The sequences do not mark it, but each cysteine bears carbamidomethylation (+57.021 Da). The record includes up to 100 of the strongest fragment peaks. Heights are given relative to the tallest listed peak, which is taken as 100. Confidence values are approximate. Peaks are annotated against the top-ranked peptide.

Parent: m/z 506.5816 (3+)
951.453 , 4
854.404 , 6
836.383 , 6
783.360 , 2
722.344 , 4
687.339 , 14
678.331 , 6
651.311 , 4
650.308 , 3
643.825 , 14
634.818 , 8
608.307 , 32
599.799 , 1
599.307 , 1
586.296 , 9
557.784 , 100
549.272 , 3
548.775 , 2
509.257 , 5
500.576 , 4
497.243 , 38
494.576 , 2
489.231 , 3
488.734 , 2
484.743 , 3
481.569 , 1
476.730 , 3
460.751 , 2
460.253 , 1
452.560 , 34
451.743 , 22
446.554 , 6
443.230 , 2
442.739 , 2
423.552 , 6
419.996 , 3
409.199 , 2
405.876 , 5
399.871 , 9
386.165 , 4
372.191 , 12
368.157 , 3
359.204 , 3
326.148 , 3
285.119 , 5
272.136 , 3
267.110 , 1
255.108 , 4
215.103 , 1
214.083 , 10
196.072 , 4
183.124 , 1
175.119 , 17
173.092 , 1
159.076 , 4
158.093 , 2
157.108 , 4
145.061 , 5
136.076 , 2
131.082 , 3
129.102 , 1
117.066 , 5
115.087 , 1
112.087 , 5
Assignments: 112.087 [imm R-NH3], 117.066 [a2+], 131.082 [SA-CO internal], 145.061 [b2+], 157.108 [y1-H2O+], 158.093 [y1-NH3+], 159.076 [SA internal], 173.092 [AT internal], 175.119 [y1+], 214.083 [b3-H2O+], 285.119 [b4-H2O+], 359.204 [y3+], 386.165 [b5-H2O+], 442.739 [y8-H2O++], 443.230 [y8-NH3++], 451.743 [y8++], 500.576 [prec-H2O+++], 509.257 [y9++], 548.775 [y10-H2O++], 549.272 [y10-NH3++], 557.784 [y10++], 599.307 [y11-H2O++], 599.799 [y11-NH3++], 608.307 [y11++], 634.818 [y12-H2O++], 643.825 [y12++], 678.331 [y13-H2O++], 687.339 [y13++], 722.344 [y14-NH3++]
Assignment: GSSATPDQTGTRPSR (near certain, 99%)
Mods: none
Molecular formula: C59H100N22O25
Calculated mass: 1516.7230 Da
Share of listed intensity explained: 60%
Observed mass: 1516.723 Da

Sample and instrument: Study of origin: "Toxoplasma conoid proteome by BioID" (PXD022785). The sample originates from Toxoplasma gondii RH. The study sought to identify conoid-associated proteins in Toxoplasma gondii tachyzoites by proximity biotinylation (BioID). Three apical bait proteins (SAS6L, RNG2, MORN3) were fused to the biotin ligase BirA*, and streptavidin-enriched proteins were compared with those from the untagged parental line by label-free spectral counting. The sample was digested using trypsin. Run on Q Exactive.